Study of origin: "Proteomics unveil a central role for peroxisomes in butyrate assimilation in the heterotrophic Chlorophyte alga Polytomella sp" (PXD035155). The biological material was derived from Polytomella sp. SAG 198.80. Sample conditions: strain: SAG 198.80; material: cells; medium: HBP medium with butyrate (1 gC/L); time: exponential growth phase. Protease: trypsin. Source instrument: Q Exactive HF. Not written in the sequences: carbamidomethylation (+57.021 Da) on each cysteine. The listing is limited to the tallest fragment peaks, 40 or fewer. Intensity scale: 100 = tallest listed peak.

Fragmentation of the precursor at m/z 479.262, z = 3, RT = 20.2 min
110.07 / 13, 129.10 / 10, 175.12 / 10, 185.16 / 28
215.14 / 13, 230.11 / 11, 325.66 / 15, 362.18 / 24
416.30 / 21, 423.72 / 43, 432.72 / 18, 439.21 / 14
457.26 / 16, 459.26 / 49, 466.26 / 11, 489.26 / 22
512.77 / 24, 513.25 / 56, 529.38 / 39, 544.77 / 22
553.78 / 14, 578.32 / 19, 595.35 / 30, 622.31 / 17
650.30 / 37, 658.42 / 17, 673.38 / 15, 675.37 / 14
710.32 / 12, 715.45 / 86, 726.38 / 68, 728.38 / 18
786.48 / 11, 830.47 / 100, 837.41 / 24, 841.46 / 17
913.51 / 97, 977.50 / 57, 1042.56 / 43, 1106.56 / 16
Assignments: 459.26 -> y4, 673.38 -> y6 +TI, 786.48 -> y7 +L, 513.25 -> b4, 650.30 -> b5 +H, 325.66 -> b5++, 432.72 -> b7++ +LT, 977.50 -> b8 +I, 489.26 -> b8++, 129.10 -> y1-H2O, 423.72 -> b7-H2O++, 622.31 -> a5, 110.07 -> Imm-H
Matches: {"HFIDHLTIPSQK": 0.90}
Modified residues: none
Elemental formula: C66H102N18O18
Matched intensity: 31%
Bond coverage: 5 of 11
Precursor neutral mass: 1434.764 Da
Another precursor seems to contribute: LVLEM(ox)DGEIIKR (3+, m/z 477.93): 175.12 -> y1, 416.30 -> y3, 529.38 -> y4, 658.42 -> y5, 715.45 -> y6, 830.47 -> y7